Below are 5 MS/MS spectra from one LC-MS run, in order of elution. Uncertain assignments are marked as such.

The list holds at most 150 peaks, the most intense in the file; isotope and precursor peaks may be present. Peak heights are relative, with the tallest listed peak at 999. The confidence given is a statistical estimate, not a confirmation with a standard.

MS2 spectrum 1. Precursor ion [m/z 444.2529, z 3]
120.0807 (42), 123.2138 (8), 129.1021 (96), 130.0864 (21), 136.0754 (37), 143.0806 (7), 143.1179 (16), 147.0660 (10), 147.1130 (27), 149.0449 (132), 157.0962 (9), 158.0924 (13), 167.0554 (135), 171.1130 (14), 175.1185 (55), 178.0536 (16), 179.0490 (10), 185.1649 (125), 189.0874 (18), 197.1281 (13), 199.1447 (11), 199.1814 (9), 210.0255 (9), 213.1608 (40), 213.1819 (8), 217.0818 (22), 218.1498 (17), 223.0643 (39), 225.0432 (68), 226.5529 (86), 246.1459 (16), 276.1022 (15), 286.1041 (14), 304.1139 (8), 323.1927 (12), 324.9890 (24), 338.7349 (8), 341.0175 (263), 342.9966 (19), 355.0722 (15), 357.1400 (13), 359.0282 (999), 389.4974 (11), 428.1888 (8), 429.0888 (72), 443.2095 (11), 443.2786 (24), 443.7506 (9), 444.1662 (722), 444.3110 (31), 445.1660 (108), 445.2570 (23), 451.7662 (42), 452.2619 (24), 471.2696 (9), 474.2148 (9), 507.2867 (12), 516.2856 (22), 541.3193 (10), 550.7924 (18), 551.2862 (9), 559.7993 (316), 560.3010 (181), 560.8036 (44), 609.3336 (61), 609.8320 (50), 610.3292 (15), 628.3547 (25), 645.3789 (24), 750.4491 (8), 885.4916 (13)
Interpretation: IVSESAVSAGVRR [98%]
Explained peaks: 559.7993 [y11(2+)]; 560.3010 [y11(2+) 13C]; 185.1649 [a2]; 609.3336 [y12(2+)]; 175.1185 [y1]; 609.8320 [y12(2+) 13C]; 560.8036 [y11(2+) 13C2]; 451.7662 [y9(2+)]; 213.1608 [b2]; 628.3547 [y6-NH3]; 645.3789 [y6]; 516.2856 [y10(2+)]; 550.7924 [y11-H2O(2+)]; 610.3292 [y12(2+) 13C2]; 286.1041 [internal SES-H2O]; 885.4916 [y9-NH3]; 158.0924 [y1-NH3]; 323.1927 [y6(2+)]; 541.3193 [y5-NH3]; 551.2862 [y11-NH3(2+)]; 304.1139 [internal SES]

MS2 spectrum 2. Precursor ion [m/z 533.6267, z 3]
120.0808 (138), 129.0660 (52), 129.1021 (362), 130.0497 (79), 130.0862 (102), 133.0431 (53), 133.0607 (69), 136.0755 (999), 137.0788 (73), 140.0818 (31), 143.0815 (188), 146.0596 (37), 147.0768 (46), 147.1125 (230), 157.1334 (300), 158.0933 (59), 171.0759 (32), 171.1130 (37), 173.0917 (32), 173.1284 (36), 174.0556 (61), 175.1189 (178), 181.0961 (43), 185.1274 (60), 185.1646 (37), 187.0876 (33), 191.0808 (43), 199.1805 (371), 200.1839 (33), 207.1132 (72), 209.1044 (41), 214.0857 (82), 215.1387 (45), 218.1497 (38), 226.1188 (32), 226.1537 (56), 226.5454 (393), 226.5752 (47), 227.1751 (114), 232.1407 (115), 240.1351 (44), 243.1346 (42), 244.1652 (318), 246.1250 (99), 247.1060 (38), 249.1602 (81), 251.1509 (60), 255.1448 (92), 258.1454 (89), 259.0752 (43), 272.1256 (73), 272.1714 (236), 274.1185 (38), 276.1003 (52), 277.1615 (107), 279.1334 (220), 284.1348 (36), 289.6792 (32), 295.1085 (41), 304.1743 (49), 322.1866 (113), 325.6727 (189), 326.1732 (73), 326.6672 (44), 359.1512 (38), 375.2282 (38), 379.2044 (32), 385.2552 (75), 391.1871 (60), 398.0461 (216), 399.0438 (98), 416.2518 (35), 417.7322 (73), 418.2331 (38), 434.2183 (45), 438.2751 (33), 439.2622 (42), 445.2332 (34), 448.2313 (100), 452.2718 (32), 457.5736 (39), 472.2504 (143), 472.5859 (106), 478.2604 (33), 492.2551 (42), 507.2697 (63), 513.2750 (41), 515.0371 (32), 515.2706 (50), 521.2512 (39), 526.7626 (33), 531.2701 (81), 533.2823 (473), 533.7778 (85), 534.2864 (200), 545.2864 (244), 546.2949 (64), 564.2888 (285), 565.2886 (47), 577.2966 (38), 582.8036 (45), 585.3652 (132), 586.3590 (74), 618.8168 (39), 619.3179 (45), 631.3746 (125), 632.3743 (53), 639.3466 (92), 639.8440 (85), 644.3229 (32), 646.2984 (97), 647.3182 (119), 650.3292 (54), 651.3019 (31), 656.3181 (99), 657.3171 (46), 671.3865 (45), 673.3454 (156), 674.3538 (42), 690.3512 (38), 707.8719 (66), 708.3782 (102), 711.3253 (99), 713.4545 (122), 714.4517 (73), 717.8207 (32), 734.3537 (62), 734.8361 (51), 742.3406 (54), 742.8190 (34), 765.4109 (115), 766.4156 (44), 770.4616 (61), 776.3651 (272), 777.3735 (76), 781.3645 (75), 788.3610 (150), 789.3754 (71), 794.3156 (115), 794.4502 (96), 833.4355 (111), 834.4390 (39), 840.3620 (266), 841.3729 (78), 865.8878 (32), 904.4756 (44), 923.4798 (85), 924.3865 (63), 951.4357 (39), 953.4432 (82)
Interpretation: AIHLQRDGYLSTPK [85%]
Explained peaks: 136.0755 [immonium Y]; 129.1021 [y1-H2O]; 244.1652 [y2]; 157.1334 [a2]; 147.1125 [y1]; 472.2504 [y12(3+)]; 765.4109 [y7]; 322.1866 [b3]; 472.5859 [y12(3+) 13C]; 130.0862 [y1-NH3]; 708.3782 [y12(2+) 13C]; 639.3466 [y11(2+)]; 639.8440 [y11(2+) 13C]; 417.7322 [b7(2+)]; 137.0788 [immonium Y 13C]; 707.8719 [y12(2+)]; 185.1274 [b2]; 226.1537 [y2-H2O]; 304.1743 [b3-H2O]; 582.8036 [y10(2+)]; 619.3179 [b11-NH3(2+)]; 766.4156 [y7 13C]; 513.2750 [internal LQRD]; 418.2331 [b7(2+) 13C]

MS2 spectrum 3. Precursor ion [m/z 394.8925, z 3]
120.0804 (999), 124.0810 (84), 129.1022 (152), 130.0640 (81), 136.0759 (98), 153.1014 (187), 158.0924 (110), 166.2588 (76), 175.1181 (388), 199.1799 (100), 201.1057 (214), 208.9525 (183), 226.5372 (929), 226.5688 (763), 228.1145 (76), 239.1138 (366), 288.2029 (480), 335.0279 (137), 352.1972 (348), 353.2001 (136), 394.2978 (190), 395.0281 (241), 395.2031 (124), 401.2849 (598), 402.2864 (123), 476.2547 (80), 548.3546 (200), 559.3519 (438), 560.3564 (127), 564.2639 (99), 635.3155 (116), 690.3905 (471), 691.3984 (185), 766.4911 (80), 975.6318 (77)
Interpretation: THLPDAFIIR [98%]
Explained peaks: 120.0804 [immonium F]; 401.2849 [y3]; 288.2029 [y2]; 175.1181 [y1]; 239.1138 [b2]; 352.1972 [b3]; 548.3546 [y4]; 353.2001 [b3 13C]; 402.2864 [y3 13C]; 635.3155 [b6]; 158.0924 [y1-NH3]

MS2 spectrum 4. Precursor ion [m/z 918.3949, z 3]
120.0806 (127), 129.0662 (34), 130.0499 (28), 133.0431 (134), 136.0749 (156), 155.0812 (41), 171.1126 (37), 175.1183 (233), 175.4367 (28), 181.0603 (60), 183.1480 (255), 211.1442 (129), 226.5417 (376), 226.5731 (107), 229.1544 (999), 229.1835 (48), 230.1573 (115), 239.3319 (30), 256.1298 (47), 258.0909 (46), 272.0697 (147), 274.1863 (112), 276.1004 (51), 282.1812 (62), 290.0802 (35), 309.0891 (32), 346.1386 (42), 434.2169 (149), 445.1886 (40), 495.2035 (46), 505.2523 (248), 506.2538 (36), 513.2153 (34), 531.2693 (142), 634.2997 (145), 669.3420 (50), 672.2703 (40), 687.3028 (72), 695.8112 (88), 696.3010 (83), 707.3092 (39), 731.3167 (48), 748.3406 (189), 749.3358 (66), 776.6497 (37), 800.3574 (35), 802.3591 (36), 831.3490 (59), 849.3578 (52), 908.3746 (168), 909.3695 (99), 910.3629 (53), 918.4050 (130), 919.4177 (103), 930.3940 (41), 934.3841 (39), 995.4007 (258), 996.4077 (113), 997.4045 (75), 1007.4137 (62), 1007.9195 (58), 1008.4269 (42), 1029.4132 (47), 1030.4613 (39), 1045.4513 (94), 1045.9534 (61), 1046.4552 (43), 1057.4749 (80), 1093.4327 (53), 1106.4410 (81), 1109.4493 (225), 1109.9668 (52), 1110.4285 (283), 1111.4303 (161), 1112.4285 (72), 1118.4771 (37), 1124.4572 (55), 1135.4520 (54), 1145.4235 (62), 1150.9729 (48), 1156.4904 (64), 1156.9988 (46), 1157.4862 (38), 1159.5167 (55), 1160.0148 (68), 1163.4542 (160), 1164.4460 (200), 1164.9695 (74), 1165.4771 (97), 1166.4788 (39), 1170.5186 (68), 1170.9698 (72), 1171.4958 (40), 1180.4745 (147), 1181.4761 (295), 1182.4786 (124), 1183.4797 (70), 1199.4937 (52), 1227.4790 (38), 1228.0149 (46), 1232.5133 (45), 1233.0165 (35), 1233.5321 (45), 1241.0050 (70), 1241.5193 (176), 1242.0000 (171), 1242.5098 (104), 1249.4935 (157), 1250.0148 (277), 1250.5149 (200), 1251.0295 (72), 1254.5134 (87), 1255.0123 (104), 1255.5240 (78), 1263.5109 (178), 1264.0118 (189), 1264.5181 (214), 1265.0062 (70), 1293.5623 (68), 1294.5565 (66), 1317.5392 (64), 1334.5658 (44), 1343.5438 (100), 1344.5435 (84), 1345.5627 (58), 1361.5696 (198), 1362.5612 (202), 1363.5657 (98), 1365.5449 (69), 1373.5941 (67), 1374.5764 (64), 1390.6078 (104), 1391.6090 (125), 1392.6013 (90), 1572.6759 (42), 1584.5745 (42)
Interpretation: no reliable match

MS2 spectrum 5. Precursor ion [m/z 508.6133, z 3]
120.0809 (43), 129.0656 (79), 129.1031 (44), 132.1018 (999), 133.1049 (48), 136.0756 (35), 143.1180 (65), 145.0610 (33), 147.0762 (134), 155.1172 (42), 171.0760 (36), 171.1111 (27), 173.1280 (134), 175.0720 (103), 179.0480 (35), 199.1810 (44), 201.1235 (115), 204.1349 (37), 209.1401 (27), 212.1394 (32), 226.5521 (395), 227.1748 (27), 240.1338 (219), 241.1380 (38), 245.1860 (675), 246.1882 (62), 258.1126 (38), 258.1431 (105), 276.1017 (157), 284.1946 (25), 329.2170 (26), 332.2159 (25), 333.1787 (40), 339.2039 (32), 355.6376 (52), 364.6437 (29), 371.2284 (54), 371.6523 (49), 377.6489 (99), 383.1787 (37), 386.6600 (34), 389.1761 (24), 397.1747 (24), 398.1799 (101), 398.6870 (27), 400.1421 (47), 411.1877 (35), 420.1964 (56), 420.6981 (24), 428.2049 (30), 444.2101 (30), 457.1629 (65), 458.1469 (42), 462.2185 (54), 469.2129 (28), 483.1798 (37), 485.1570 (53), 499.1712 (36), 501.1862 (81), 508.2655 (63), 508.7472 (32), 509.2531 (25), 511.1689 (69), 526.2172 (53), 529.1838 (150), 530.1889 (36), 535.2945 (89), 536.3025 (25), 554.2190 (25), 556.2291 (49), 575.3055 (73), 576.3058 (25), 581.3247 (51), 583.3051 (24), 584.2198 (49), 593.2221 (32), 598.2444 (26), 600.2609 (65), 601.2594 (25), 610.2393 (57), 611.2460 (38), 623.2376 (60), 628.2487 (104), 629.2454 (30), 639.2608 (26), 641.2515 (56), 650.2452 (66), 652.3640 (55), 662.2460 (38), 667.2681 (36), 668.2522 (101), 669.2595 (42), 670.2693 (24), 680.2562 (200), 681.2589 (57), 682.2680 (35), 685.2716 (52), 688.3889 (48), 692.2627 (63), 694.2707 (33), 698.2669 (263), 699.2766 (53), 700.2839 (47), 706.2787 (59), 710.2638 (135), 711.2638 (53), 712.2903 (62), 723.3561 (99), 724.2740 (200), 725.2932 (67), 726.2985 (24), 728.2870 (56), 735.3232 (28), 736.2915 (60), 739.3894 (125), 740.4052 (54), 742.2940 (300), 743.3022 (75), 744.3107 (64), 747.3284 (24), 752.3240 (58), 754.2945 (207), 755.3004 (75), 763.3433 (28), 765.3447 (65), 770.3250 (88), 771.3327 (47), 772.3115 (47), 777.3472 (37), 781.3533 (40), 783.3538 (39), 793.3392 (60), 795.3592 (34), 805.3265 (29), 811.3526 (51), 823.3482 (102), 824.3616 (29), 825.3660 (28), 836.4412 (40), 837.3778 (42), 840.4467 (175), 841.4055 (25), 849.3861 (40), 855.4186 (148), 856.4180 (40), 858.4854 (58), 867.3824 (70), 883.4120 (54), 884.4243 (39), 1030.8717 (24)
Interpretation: HVAGVAMGLILEEGK [85%]
Explained peaks: 723.3561 [b8]; 535.2945 [b6]; 575.3055 [y5]; 858.4854 [y8]; 462.2185 [y4]; 688.3889 [y6]; 129.1031 [y1-H2O]; 333.1787 [y3]; 836.4412 [b9]; 204.1349 [y2]; 444.2101 [y4-H2O]; 209.1401 [a2]; 576.3058 [y5 13C]; 536.3025 [b6 13C]

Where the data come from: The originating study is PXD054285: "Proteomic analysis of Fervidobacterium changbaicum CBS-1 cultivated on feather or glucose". Derived from Fervidobacterium changbaicum. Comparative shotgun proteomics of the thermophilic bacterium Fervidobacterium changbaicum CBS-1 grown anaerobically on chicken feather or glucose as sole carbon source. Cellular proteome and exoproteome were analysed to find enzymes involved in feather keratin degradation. Bead-beating protein extraction, short SDS-PAGE migration, single band excision, cysteine alkylation, trypsin digestion; Exploris 480 data-dependent acquisition, label-free spectral counting. Sample details: strain: CBS-1; genome: CP026721. The digest was prepared with trypsin. The mass spectrometer used for acquisition was Orbitrap Exploris 480.